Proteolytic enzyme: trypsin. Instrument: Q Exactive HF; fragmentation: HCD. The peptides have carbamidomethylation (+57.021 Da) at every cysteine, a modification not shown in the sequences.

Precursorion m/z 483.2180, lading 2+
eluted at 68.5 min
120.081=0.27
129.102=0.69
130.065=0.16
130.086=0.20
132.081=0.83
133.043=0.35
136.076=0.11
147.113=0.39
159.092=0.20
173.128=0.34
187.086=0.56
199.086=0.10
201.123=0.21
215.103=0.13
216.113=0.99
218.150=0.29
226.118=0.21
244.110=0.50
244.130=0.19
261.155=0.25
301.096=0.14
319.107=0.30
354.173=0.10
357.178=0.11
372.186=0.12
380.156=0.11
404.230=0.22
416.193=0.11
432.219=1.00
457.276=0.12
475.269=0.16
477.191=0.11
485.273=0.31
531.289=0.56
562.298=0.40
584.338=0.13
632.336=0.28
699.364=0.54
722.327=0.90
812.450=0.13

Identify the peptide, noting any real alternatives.
GWCSAWAK (99%)

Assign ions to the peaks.
129.102 is y1-H2O+; 130.086 is y1-NH3+; 133.043 is C(cam) immonium; 147.113 is y1+; 159.092 is W immonium; 201.123 is y2-NH3+; 216.113 is a2+; 218.150 is y2+; 244.110 is b2+; 301.096 is int CSA-H2O; 319.107 is int CSA; 404.230 is y3+; 416.193 is int SAWA; 475.269 is y4+; 562.298 is y5+; 722.327 is y6+

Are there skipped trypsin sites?
Count: 0.

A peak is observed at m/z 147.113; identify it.
The peak at m/z 147.113 is the ion y1+, which here means the last residue (K), charge 1+.

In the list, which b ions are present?
b2.

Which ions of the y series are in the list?
y1, y2, y3, y4, y5 and y6.